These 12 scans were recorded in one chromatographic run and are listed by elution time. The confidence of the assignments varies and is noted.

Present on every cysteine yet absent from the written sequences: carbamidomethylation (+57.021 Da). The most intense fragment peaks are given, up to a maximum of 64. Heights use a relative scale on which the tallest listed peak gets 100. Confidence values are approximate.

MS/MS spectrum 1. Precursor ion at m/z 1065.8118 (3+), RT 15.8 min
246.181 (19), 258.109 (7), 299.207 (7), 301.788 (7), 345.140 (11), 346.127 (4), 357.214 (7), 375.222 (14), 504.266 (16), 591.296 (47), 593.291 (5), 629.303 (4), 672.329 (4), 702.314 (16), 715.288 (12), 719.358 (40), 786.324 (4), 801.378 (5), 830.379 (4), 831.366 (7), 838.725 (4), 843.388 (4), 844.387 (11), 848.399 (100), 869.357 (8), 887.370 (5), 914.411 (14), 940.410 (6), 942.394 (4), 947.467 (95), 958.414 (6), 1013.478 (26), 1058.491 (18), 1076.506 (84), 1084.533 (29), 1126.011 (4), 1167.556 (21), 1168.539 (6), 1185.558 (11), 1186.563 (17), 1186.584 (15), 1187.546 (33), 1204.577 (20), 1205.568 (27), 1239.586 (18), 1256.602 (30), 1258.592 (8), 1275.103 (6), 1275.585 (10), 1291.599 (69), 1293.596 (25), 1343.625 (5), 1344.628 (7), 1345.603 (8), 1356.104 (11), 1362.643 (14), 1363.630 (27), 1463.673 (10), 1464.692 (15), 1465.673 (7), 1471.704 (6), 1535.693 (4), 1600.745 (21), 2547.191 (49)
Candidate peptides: no peptide assigned
Measured neutral mass: 3194.414 Da

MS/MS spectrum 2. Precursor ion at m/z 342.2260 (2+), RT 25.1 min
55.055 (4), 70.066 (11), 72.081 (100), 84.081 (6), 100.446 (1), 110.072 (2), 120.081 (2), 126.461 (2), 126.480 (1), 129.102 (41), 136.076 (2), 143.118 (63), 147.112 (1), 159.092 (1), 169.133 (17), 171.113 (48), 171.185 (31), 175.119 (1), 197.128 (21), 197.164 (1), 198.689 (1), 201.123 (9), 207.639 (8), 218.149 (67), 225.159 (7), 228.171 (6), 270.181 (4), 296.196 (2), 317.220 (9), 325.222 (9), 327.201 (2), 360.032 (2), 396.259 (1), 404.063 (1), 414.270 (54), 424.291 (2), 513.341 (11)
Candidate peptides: none found
Measured neutral mass: 682.437 Da

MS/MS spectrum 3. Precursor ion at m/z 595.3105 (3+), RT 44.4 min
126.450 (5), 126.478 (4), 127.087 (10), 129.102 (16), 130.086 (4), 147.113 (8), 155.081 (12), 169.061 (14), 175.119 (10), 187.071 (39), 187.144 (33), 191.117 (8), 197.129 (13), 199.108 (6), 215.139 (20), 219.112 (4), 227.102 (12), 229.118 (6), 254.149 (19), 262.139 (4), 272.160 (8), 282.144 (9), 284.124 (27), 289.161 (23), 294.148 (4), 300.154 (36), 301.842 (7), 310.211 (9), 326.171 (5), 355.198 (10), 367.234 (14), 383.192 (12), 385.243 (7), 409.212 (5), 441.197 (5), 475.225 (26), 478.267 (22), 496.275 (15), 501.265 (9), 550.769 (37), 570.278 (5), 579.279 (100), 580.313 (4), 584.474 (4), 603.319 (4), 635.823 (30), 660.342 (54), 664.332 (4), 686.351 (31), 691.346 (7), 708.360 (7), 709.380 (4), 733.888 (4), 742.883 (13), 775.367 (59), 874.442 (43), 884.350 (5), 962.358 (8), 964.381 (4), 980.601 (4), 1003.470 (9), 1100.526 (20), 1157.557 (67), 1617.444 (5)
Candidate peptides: not identified
Measured neutral mass: 1782.910 Da

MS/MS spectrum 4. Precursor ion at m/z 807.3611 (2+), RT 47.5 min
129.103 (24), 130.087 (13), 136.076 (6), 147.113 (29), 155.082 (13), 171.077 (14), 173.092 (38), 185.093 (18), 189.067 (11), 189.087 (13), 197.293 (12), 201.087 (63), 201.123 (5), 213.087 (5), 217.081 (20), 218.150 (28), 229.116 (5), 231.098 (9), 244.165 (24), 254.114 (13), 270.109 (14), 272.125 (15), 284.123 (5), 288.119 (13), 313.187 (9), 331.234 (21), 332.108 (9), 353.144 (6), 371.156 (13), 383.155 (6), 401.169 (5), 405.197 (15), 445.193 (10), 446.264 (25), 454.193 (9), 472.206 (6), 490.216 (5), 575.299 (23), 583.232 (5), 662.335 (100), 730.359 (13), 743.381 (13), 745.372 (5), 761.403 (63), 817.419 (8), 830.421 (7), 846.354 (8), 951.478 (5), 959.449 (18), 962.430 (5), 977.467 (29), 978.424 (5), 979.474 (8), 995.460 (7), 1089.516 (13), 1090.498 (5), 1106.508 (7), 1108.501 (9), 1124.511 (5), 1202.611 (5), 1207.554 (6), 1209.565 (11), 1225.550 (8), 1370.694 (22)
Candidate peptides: not identified
Measured neutral mass: 1612.708 Da

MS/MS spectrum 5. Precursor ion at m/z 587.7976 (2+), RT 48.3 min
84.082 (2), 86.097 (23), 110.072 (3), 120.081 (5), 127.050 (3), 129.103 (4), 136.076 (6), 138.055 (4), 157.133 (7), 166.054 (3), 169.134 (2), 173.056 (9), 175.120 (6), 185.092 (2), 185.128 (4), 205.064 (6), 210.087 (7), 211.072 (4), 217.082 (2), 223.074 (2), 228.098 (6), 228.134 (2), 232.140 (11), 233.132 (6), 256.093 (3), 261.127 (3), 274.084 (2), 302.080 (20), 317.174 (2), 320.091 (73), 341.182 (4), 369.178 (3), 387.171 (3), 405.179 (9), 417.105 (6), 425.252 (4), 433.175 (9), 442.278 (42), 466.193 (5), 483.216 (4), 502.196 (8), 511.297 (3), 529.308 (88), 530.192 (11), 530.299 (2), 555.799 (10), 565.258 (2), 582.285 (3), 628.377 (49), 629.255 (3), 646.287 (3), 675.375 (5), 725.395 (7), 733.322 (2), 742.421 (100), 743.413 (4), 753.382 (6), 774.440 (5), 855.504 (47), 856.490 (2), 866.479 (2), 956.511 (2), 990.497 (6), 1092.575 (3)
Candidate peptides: no peptide assigned
Measured neutral mass: 1173.581 Da

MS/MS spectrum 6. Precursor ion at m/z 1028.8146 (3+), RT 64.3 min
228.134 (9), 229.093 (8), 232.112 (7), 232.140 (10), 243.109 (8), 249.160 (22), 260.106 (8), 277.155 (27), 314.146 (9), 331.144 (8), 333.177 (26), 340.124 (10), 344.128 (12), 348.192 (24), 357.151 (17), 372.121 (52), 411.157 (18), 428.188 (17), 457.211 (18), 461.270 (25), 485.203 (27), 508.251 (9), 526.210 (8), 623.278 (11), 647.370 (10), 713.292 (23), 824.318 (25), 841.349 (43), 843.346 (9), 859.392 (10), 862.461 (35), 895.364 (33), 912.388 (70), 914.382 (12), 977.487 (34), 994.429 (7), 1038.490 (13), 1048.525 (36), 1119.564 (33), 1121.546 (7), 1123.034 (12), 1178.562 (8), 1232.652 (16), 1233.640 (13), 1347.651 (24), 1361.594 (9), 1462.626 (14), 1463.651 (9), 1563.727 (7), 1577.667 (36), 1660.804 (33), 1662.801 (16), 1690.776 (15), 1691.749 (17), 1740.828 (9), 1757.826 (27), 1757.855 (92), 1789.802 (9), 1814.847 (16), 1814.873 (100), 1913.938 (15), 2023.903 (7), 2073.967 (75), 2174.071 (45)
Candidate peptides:
  LGLGGSGSGSGFAGRNGGGGGVGVGSGRGM(+15.99)GMGMGR, very low
  LGLGGSGSGSGFAGRNGGGGGVGVGSGRGMGMGM(+15.99)GR, very low
  LGLGGSGSGSGFAGRNGGGGGVGVGSGRGMGM(+15.99)GMGR, very low
Localization is not certain.
Measured neutral mass: 3083.422 Da
Identified fragments (top candidate): b13 at 1048.525; b12 at 977.487; b21 at 1660.804; y2 at 232.140

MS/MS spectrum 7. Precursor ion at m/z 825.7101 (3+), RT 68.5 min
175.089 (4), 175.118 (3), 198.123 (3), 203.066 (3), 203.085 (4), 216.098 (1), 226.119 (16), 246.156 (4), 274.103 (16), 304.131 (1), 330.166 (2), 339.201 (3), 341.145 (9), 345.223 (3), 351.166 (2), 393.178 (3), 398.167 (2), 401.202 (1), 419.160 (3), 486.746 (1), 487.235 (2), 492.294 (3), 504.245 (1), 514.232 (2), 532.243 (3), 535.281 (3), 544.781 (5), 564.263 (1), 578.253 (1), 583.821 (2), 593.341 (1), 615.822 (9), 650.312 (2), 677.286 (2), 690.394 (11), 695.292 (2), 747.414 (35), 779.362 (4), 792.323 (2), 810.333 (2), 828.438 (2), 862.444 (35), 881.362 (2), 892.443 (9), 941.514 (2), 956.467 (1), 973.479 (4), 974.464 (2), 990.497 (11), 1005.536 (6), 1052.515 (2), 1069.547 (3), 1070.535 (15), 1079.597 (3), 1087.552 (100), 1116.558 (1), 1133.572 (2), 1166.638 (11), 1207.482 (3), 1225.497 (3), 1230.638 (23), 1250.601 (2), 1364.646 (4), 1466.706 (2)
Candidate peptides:
  AMTDLYDAETGGYPQNGPTFVAR as its M+1 isotope, fairly high
Measured neutral mass: 2474.108 Da (M+1 peak)
Identified fragments: y7 at 747.414; y6 at 690.394; a2 at 175.089; y2 at 246.156; b2 at 203.085; b12-H2O at 1207.482; y4 at 492.294; b4 at 419.160; y1 at 175.118; y3 at 345.223; b5 at 532.243; b12 at 1225.497; y10-NH3^2 at 535.281; y10-NH3 at 1069.547; int. TDL at 330.166; b7-H2O at 792.323; b5-H2O at 514.232; b8 at 881.362; b7 at 810.333; b3 at 304.131; a5 at 504.245; y5 at 593.341; y9-NH3^2 at 486.746; int. TGG at 216.098
Likely also present: SDAFPQILEDM(+15.99)IQK [z=2] - b2 at 203.066; b3 at 274.103; y6 at 779.362; y7 at 892.443; y10 at 1230.638

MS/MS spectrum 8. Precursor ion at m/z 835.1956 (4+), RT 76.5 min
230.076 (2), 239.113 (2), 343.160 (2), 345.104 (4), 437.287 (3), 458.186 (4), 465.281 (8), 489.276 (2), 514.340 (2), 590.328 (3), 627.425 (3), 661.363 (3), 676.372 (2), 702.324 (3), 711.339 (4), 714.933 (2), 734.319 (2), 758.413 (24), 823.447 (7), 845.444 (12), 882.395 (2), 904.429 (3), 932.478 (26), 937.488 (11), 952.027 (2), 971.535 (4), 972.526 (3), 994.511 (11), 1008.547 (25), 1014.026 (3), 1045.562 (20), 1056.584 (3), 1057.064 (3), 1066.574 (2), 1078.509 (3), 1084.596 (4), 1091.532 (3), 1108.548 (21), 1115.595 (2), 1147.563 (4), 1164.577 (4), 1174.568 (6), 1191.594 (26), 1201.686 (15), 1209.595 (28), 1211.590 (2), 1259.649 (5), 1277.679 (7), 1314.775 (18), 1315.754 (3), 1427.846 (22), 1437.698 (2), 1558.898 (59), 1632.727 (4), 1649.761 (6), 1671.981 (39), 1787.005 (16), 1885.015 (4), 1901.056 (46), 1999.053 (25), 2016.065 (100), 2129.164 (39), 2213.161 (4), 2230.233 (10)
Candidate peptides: unidentified
Measured neutral mass: 3336.753 Da

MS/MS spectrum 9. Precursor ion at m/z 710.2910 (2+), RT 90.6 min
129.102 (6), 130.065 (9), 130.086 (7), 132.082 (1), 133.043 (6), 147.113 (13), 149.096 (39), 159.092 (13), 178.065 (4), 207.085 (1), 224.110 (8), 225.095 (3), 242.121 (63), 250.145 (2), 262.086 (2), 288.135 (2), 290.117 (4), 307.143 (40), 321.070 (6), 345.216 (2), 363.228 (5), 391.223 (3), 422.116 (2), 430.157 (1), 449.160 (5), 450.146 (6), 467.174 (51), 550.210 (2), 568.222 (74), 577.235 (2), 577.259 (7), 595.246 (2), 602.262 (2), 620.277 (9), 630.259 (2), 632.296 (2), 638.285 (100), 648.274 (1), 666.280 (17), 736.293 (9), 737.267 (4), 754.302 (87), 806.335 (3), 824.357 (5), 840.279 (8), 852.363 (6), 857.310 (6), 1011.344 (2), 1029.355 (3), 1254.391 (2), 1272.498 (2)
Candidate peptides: not identified
Measured neutral mass: 1418.567 Da

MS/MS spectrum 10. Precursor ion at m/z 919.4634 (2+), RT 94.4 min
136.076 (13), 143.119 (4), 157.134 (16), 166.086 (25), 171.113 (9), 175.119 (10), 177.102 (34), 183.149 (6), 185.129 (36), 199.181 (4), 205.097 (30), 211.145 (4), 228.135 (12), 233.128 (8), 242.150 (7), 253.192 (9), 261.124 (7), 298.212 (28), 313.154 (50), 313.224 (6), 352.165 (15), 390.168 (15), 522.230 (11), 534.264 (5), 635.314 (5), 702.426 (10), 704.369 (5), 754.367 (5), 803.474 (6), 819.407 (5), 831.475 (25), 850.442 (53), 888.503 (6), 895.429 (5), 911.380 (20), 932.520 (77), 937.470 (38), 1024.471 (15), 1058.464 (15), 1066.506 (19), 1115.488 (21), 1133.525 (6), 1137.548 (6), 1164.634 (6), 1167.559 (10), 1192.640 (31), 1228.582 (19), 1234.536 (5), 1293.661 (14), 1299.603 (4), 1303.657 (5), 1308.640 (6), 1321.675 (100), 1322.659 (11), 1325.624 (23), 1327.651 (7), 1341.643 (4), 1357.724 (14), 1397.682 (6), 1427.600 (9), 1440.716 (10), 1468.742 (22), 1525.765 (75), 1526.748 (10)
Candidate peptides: not identified
Measured neutral mass: 1836.912 Da

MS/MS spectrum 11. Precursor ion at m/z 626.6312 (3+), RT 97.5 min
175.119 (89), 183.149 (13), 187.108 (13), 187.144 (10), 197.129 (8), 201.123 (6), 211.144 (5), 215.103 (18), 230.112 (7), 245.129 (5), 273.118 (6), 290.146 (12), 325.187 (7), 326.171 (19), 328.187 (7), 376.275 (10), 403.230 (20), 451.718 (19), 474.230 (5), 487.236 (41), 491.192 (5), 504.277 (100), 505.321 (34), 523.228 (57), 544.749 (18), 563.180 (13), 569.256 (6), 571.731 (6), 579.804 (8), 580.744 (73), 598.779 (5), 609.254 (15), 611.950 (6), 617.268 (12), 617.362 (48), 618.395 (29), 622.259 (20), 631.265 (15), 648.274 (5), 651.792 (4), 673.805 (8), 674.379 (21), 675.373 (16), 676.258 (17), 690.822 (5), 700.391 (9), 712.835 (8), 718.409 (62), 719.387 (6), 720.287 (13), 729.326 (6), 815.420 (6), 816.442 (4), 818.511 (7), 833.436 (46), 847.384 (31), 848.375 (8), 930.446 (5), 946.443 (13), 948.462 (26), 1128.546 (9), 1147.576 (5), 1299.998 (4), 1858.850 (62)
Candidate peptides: no peptide assigned
Measured neutral mass: 1876.872 Da

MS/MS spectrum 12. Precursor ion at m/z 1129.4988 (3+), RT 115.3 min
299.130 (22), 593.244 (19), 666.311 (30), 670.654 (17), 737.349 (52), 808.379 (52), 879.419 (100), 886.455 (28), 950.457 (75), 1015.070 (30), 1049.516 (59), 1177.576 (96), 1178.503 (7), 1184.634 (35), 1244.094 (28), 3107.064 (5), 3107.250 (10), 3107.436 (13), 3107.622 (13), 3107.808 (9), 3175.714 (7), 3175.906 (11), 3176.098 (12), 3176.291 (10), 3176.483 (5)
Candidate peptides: unidentified
Measured neutral mass: 3385.475 Da

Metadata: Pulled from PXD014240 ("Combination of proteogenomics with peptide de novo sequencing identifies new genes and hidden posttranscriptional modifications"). Sample from Sordaria macrospora. The sample: strain: R19027 (wild type); genotype: wild type; genome: PRJNA391581; material: mycelium; time: 7 days; medium: BMM liquid medium; method: trypsin digestion, pH 8. The peptides come from proteins digested with trypsin.